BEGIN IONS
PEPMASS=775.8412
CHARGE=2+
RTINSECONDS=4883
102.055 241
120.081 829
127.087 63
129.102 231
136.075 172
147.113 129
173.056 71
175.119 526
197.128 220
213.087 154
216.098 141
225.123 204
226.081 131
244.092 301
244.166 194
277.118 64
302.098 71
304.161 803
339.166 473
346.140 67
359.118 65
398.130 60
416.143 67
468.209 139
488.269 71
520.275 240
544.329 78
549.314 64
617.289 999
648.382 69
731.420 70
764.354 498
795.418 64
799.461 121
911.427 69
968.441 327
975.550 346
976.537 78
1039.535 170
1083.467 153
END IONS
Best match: [-17.0265]-QLNEDGFFPTDER - 99%
Modifications: cyclisation to pyroglutamate on the N-terminus
Elemental formula: C68H95N17O25
Share of listed intensity explained: 72%
Backbone bonds with an ion: 9 of 12
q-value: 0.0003
Source protein: ABC transporter domain-containing protein (PTTT1_LOCUS159, A0A8J9TC08)
Position in protein: 260-272
Measured neutral mass: 1549.668 Da
Residues the ladder does not order: Q1-L2, P9-D11
Assignments: 102.055: imm. E; 120.081: imm. F; 173.056: internal DG; 175.119: y1; 197.128: a2; 216.098: internal NE-CO; 225.123: b2; 226.081: internal NE-H2O; 244.092: internal NE; 302.098: internal EDG; 304.161: y2; 339.166: b3; 359.118: internal NED; 416.143: internal NEDG; 468.209: b4; 617.289: y5; 764.354: y6; 911.427: y7; 968.441: y8; 1083.467: y9

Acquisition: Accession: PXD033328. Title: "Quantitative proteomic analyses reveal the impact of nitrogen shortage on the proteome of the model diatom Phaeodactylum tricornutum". Biological source: Phaeodactylum tricornutum. Experimental condition: strain: Pt1 CCMP2561; material: cells; time: 7 days. Digested with trypsin. The instrument was Q Exactive HF, and the fragmentation method was HCD.